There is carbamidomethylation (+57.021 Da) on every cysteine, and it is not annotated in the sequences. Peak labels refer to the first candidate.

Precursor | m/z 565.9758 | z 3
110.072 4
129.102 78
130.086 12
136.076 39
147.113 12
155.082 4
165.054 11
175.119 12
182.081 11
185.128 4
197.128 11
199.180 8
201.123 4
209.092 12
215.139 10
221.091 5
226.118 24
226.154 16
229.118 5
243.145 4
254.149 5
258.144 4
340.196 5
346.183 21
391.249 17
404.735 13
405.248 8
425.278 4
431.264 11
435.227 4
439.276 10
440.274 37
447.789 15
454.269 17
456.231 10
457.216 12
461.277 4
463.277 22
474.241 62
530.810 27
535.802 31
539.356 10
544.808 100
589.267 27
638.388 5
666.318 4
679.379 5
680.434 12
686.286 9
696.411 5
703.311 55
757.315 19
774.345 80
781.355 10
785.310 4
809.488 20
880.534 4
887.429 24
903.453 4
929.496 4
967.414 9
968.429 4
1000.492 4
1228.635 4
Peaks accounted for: 136.076 (Imm-Y), 182.081 (y1)
Assignment: RLIKANLLANN[+0.9840]EYY
Confidence: very low
Also possible: RLIKANLLAN[+0.9840]NEYY - very low; RLIKANLLANNEYY isolated at M+1 - very low; RLIKAN[+0.9840]LLANNEYY - very low

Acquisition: Species sampled: Homo sapiens. Fragmentation type: HCD.